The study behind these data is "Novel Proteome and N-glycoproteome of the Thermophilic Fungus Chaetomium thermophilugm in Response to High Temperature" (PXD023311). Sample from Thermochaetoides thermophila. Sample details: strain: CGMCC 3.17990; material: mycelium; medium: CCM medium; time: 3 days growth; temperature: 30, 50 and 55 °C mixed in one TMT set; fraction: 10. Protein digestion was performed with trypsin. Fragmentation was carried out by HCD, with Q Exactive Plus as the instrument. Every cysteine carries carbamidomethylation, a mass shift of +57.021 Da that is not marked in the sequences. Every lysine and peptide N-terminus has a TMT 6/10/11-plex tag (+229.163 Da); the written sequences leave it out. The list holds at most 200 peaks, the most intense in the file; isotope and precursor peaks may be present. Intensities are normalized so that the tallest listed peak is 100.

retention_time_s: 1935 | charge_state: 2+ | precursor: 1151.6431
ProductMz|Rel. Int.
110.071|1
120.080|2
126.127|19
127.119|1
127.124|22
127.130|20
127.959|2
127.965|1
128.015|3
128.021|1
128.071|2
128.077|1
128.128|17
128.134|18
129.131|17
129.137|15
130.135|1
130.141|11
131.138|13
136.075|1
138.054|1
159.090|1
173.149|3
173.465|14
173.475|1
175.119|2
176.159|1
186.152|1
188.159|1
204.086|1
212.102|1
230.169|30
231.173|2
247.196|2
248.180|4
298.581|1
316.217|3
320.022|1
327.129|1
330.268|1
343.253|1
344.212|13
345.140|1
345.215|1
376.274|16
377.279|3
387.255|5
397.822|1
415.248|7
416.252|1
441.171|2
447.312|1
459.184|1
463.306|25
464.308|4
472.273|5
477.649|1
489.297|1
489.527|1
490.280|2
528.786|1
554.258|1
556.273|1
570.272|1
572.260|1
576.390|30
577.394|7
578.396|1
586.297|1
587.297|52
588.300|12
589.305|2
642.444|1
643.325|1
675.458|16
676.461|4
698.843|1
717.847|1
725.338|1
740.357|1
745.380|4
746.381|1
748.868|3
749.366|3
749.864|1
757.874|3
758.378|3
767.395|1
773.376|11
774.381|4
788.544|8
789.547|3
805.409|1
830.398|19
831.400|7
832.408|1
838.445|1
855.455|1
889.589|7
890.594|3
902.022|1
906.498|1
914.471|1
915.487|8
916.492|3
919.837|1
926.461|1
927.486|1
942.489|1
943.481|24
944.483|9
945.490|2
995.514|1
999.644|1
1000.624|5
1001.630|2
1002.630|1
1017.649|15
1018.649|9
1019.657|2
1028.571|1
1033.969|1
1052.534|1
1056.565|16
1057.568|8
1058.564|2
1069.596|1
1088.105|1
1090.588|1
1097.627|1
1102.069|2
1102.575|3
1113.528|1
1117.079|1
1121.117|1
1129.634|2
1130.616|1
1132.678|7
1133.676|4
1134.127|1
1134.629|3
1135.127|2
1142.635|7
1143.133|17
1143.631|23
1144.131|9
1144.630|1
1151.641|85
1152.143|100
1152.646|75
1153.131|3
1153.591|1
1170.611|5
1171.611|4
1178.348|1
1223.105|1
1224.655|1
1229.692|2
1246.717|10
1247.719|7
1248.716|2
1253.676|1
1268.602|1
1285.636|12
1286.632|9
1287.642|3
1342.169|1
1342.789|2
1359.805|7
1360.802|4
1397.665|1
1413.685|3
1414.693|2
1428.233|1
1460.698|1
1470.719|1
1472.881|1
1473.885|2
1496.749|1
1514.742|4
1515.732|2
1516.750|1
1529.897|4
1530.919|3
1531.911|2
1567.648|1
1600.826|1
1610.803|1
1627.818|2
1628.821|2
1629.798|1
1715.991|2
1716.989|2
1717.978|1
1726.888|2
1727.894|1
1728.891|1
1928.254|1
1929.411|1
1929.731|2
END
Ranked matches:
  NAGDWGLLNDQTLVLSK: 99%
Modified residues: only the fixed ones
Monoisotopic mass: 2301.2734 Da
Precursor mass error: -0.8 ppm
Share of listed intensity explained: 87%
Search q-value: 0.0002
Source protein: 26S proteasome regulatory subunit rpn5-like protein (CTHT_0014020, G0S1L4)
Protein positions: 67-83
Measured neutral mass: 2301.272 Da
Assigned peaks:
- 1152.143: precursor++ 13C
- 1151.641: precursor++
- 1152.646: precursor++ 13C2
- 587.297: b4
- 576.390: y3
- 230.169: intact tag
- 463.306: y2
- 943.481: b7
- 1143.631: precursor-NH3++ 13C
- 127.124: tag reporter
- 127.130: tag reporter
- 126.127: tag reporter
- 830.398: b6
- 128.134: tag reporter
- 1143.133: precursor-NH3++
- 129.131: tag reporter
- 128.128: tag reporter
- 376.274: y1
- 1056.565: b8
- 675.458: y4
- 129.137: tag reporter
- 1017.649: y7
- 131.138: tag reporter
- 344.212: b1
- 1285.636: b10
- 588.300: b4 13C
- 130.141: tag reporter
- 773.376: b5
- 1246.717: y9
- 1144.131: precursor-NH3++ 13C2
- 944.483: b7 13C
- 1018.649: y7 13C
- 1286.632: b10 13C
- 1057.568: b8 13C
- 788.544: y5
- 915.487: a7
- 1142.635: precursor-H2O++
- 1359.805: y10
- 415.248: b2
- 1132.678: y8
- 831.400: b6 13C
- 577.394: y3 13C
- 1247.719: y9 13C
- 889.589: y6
- 1170.611: b9
- 472.273: b3
- 1000.624: y7-NH3
- 387.255: a2
- 1360.802: y10 13C
- 774.381: b5 13C
- 1171.611: b9 13C
- 464.308: y2 13C
- 676.461: y4 13C
- 1529.897: y12
- 1514.742: b12
- 1133.676: y8 13C
- 745.380: a5
- 1413.685: b11
- 890.594: y6 13C
- 789.547: y5 13C
- 316.217: a1
- 916.492: a7 13C
- 1287.642: b10 13C2
- 377.279: y1 13C
- 1414.693: b11 13C
- 1248.716: y9 13C2
- 1627.818: b13
- 1515.732: b12 13C
- 1058.564: b8 13C2
- 1628.821: b13 13C
- 1716.989: y13 13C
- 231.173: intact tag 13C
- 1715.991: y13
- 945.490: b7 13C2
- 1001.630: y7-NH3 13C
- 1229.692: y9-NH3
- 1726.888: b14
- 589.305: b4 13C2
- 1019.657: y7 13C2
- 926.461: b7-NH3
- 746.381: a5 13C
- 130.135: tag reporter
- 570.272: b4-NH3
- 1727.894: b14 13C
- 345.140: int DQT
- 832.408: b6 13C2
- 1028.571: a8
- 1610.803: b13-NH3
- 1728.891: b14 13C2
- 1268.602: b10-NH3
- 1144.630: precursor-NH3++ 13C3
- 327.129: int DQT-H2O
- 127.119: tag reporter
- 999.644: y7-H2O
- 159.090: Imm-W
- 416.252: b2 13C
- 1153.591: b9-NH3
- 1472.881: y11
- 578.396: y3 13C2
- 459.184: int NDQT
- 1002.630: y7-NH3 13C2
- 345.215: b1 13C